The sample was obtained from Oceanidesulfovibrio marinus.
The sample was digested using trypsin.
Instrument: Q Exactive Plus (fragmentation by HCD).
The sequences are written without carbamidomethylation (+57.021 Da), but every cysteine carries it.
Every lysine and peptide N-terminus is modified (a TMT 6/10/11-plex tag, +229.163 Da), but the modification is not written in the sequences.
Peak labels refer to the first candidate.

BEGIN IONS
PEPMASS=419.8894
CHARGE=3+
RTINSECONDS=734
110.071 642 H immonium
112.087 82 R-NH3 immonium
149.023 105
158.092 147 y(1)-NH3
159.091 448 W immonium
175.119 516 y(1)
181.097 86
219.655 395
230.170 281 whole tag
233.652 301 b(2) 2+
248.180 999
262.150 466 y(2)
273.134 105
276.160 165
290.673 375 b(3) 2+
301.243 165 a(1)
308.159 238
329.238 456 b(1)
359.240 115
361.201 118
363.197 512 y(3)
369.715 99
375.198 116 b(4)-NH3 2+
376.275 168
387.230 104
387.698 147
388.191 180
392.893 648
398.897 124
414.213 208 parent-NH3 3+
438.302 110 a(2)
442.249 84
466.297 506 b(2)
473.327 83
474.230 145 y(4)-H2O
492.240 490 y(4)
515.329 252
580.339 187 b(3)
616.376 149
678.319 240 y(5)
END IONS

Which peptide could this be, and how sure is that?
VHNWETSR
Confidence: very strong, 99%
Competing matches: n/a